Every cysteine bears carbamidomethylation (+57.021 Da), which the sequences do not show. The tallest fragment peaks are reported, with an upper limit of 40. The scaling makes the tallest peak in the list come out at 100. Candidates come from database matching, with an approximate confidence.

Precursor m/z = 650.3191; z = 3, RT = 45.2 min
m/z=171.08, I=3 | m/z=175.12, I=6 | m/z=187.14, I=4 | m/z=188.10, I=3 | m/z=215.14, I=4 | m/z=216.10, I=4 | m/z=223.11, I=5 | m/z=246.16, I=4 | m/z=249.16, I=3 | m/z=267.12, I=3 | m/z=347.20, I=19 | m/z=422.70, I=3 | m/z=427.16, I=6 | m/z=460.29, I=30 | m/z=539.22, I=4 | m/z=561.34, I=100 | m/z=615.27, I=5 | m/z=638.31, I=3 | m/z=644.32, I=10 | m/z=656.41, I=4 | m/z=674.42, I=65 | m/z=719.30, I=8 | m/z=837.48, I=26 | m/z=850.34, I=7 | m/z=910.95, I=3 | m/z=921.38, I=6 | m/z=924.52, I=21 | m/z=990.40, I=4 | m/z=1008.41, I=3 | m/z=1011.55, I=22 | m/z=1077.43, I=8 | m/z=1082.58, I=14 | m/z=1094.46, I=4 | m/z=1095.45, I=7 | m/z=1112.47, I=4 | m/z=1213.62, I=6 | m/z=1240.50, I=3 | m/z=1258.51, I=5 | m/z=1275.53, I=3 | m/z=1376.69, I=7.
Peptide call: QSN(deam)NKYMASSYLTLTAR [0.55]; or QSNN(deam)KYMASSYLTLTAR [0.45]
Explained peaks for the first candidate:
m/z=171.08, I=3 ? | m/z=175.12, I=6 y1 | m/z=187.14, I=4 int(LT-CO) | m/z=188.10, I=3 a2 | m/z=215.14, I=4 int(LT) | m/z=216.10, I=4 b2 | m/z=223.11, I=5 ? | m/z=246.16, I=4 y2 | m/z=249.16, I=3 ? | m/z=267.12, I=3 ? | m/z=347.20, I=19 y3 | m/z=422.70, I=3 ? | m/z=427.16, I=6 b4-H2O | m/z=460.29, I=30 y4 | m/z=539.22, I=4 ? | m/z=561.34, I=100 y5 | m/z=615.27, I=5 ? | m/z=638.31, I=3 ? | m/z=644.32, I=10 precursor-H2O(3+) | m/z=656.41, I=4 y6-H2O | m/z=674.42, I=65 y6 | m/z=719.30, I=8 b6-NH3 | m/z=837.48, I=26 y7 | m/z=850.34, I=7 b7-NH3 | m/z=910.95, I=3 y16(2+) | m/z=921.38, I=6 b8-NH3 | m/z=924.52, I=21 y8 | m/z=990.40, I=4 ? | m/z=1008.41, I=3 b9-NH3 | m/z=1011.55, I=22 y9 | m/z=1077.43, I=8 ? | m/z=1082.58, I=14 y10 | m/z=1094.46, I=4 b10-H2O | m/z=1095.45, I=7 b10-NH3 | m/z=1112.47, I=4 b10 | m/z=1213.62, I=6 y11 | m/z=1240.50, I=3 ? | m/z=1258.51, I=5 b11-NH3 | m/z=1275.53, I=3 b11 | m/z=1376.69, I=7 y12.

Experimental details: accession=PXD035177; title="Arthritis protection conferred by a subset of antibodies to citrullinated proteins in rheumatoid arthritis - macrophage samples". The material is from Mus musculus. Sample details: material: macrophage protein extract; treatment: LPS stimulation overnight; dose: 500 ng/ml LPS; extract: immunoprecipitation with biotinylated monoclonal antibody. Protease: trypsin. Instrument = Orbitrap Fusion Lumos; fragmentation = HCD.